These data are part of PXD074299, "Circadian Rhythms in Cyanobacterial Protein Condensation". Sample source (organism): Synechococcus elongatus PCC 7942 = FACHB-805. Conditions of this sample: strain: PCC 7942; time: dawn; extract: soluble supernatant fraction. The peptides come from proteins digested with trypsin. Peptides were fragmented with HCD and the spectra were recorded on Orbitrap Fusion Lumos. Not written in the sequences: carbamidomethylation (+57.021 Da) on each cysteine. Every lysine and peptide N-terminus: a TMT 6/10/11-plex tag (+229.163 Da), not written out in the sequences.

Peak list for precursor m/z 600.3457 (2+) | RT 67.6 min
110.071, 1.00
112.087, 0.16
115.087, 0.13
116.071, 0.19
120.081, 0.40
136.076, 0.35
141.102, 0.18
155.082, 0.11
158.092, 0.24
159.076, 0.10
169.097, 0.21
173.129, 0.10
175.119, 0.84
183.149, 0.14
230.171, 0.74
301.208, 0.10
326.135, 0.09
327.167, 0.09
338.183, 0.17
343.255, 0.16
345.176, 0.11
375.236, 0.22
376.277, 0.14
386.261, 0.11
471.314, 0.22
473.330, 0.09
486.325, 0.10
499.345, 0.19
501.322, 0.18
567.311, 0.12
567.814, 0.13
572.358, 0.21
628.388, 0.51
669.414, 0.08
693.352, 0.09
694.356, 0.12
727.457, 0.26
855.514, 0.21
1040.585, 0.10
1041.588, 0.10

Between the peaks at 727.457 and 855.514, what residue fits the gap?
The peaks are 128.057 apart, matching glutamine (Q) with residue mass 128.059.

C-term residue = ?
Residue: alanine (A).

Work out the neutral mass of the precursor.
1198.677 Da. Working: subtract the proton mass 1.00728 from the m/z, then multiply by 2.

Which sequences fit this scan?
GVLEVQPASA (99%)

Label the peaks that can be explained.
y2-H2O at 159.076; tag ion at 230.171; y4-H2O at 327.167; y4 at 345.176; b2 at 386.261; b3 at 499.345; b4 at 628.388; b5 at 727.457; b6 at 855.514

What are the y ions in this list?
y4.

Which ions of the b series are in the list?
b2, b3, b4, b5 and b6.

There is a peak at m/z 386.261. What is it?
The ion observed at m/z 386.261 is b2. It represents the first 2 residues (GV), charge 1+.